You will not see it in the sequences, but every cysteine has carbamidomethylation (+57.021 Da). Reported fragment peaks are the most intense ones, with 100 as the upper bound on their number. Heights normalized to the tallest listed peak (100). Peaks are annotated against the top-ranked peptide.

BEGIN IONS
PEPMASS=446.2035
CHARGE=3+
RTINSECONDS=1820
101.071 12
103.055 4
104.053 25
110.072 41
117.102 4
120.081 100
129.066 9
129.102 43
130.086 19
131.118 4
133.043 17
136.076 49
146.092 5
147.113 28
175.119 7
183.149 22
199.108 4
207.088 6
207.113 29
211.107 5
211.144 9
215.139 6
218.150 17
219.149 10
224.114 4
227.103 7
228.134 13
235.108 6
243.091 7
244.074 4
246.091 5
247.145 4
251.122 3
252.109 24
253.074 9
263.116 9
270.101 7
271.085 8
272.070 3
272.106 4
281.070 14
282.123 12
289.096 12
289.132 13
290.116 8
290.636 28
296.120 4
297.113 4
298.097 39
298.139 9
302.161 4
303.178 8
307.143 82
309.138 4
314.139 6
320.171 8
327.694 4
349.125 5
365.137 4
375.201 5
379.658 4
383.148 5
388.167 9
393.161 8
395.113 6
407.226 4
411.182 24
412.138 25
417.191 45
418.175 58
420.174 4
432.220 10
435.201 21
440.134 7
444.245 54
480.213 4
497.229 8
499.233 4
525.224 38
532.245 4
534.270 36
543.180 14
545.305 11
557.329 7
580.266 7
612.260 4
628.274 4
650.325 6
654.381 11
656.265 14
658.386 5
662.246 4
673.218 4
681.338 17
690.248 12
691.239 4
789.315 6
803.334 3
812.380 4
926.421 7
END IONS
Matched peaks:
147.113: y1
307.143: y2
435.201: y3
534.270: y4
681.338: y5
812.380: y6
926.421: y7
532.245: y8++
612.260: y9++
411.182: b3
525.224: b4
263.116: b4++
656.265: b5
803.334: b6
129.102: y1-H2O
130.086: y1-NH3
289.132: y2-H2O
290.116: y2-NH3
417.191: y3-H2O
418.175: y3-NH3
393.161: b6-H2O++
497.229: a4
628.274: a5
375.201: FVQ internal
383.148: HNM internal
388.167: VQC internal
412.138: CHN internal
543.180: CHNM internal
101.071: Imm-Q
104.053: Imm-M
110.072: Imm-H
120.081: Imm-F
133.043: Imm-C(cam)
Potential peptides:
  ICHNMFVQCK (0.99)
Chemical formula: C56H89N17O15S3; Calculated monoisotopic mass: 1335.5886 Da; Measured neutral mass: 1335.589 Da; Order not shown by the fragments: none

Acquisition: Material from Ovis aries was analysed. The sample: strain: hair sheep. The digestion used trypsin. Instrument for these spectra: Q Exactive Plus.